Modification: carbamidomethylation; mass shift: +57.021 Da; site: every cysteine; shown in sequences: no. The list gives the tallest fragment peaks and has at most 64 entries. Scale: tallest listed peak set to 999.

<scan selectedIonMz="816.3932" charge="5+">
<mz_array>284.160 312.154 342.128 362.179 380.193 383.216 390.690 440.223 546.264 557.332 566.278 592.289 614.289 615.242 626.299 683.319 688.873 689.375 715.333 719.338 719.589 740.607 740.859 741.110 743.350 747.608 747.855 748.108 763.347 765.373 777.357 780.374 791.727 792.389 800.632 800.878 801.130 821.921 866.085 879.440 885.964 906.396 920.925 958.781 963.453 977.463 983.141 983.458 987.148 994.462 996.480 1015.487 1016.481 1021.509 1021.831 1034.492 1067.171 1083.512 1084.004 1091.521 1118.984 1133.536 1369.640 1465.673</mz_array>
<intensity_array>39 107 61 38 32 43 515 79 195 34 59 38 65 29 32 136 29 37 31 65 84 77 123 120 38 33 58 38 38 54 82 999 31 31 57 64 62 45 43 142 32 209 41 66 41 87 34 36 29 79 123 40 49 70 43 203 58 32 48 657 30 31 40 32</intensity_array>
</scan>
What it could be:
#1 HLESFYEKPPPGFIKEDETKPEDCIPDVPGNEHAR: firm, 99%
Mods: only the fixed ones; Formula: C181H269N47O59S; Mass error: +2.0 ppm; Share of listed intensity explained: 73%; Bonds covered: 18 of 34; Species: Mus musculus; Measured neutral mass: 4076.930 Da; Residues the ladder does not order: H1-E3, S4-F5, P10-F13, E16-K20, P21-C24, N31-E32, H33-R35
Fragment assignments:
| m/z | ion |
|---|---|
| 383.216 | y3 |
| 626.299 | y5 |
| 683.319 | y6 |
| 780.374 | y7 |
| 390.690 | y7(2+) |
| 879.440 | y8 |
| 440.223 | y8(2+) |
| 994.462 | y9 |
| 1091.521 | y10 |
| 546.264 | y10(2+) |
| 983.141 | y26(3+) |
| 1015.487 | y27(3+) |
| 380.193 | b3 |
| 614.289 | b5 |
| 777.357 | b6 |
| 906.396 | b7 |
| 1034.492 | b8 |
| 566.278 | b9(2+) |
| 765.373 | b13(2+) |
| 821.921 | b14(2+) |
| 885.964 | b15(2+) |
| 791.727 | b20(3+) |
| 958.781 | b24(3+) |
| 996.480 | b25(3+) |
| 1067.171 | b27(3+) |
| 763.347 | y7-NH3 |
| 1465.673 | y26-NH3(2+) |
| 362.179 | b3-H2O |
| 1016.481 | b8-H2O |
| 312.154 | int(PDV) |
| 342.128 | int(PED) |
| 615.242 | int(PEDCI) |
| 983.458 | y26(3+) M+1 |

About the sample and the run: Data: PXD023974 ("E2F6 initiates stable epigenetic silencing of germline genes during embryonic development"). Source organism: Mus musculus. Sample conditions: strain: E14TG2a embryonic stem cells; material: nuclear extract; genotype: control (no tagged E2F6); treatment: anti-HA immunoprecipitation. The mass spectrometer was Q Exactive Plus.